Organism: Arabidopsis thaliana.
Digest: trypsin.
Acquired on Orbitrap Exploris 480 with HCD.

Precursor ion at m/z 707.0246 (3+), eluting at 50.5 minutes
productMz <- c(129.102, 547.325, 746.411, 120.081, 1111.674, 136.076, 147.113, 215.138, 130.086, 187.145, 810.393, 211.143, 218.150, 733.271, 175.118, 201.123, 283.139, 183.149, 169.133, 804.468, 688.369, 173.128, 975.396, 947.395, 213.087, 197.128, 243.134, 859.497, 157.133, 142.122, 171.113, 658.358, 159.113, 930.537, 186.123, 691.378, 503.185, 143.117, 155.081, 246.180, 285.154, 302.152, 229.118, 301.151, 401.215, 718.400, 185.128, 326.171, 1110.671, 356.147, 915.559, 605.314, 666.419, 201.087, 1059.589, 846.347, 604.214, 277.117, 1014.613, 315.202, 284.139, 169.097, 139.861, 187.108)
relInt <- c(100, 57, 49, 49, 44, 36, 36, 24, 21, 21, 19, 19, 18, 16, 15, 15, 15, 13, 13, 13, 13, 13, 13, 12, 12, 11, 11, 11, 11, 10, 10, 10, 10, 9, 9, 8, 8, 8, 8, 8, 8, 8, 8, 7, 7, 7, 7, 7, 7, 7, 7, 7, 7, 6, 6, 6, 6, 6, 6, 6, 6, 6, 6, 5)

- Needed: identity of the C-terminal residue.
  The residue is lysine (K).

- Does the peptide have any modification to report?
  Yes, the peptide carries oxidation on M6.

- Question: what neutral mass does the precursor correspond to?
  That works out to 2118.052 Da: (m/z − 1.00728) × 3.

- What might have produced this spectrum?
  LTPEEM(ox)TELEAIAQPGFVK
Match probability: 0.99

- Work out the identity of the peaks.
  129.10,y1-H2O
547.33,y5
746.41,y7
120.08,imm F
147.11,y1
215.14,b2
130.09,y1-NH3
187.15,a2
733.27,internal PEEM(ox)TE
283.14,internal QPG
947.40,b8
197.13,y3 2+
859.50,y8
658.36,y6-NH3
930.54,y9
246.18,y2
302.15,internal PGF
401.22,internal PGFV
356.15,internal PEE
1059.59,y10

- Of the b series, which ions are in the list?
  b2 and b8.

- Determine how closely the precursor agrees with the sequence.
  The mass error is -1.7 ppm, as the calculated m/z is 707.0258.

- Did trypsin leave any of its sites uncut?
  No, none.

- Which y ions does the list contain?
  y1, y2, y3, y5, y7, y8, y9 and y10.